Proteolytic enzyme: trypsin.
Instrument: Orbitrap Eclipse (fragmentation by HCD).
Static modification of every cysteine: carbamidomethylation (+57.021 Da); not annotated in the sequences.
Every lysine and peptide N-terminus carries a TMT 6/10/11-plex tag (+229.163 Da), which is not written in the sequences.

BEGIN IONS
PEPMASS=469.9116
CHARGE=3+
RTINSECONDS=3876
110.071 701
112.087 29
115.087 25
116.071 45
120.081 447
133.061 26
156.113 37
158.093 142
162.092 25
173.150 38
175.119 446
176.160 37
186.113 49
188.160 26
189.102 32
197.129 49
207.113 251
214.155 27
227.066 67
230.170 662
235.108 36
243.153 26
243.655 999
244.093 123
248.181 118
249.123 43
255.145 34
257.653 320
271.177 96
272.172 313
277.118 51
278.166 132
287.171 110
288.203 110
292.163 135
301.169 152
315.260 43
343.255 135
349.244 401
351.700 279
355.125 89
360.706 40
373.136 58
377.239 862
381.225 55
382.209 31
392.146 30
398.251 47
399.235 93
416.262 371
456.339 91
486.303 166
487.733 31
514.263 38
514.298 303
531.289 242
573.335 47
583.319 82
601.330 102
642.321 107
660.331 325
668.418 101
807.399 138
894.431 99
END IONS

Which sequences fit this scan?
FHSFEDQLR - very strong

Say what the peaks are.
ion	m/z
imm H	110.07
imm R-NH3	112.09
imm F	120.08
y1-NH3	158.09
y1	175.12
internal SF-CO	207.11
cleaved tag	230.17
internal SF	235.11
internal DQ	244.09
internal FE-CO	249.12
b2++	257.65
y2-NH3	271.18
internal FE	277.12
y2	288.20
b3-H2O++	292.16
b3++	301.17
a1	349.24
internal EDQ-H2O	355.13
internal EDQ	373.14
b1	377.24
internal FED	392.15
y3-H2O	398.25
y3-NH3	399.24
y3	416.26
a2	486.30
b6-H2O++	487.73
y4-NH3	514.26
b2	514.30
y4	531.29
a3	573.34
b3-H2O	583.32
b3	601.33
y5-H2O	642.32
y5	660.33
y6	807.40
y7	894.43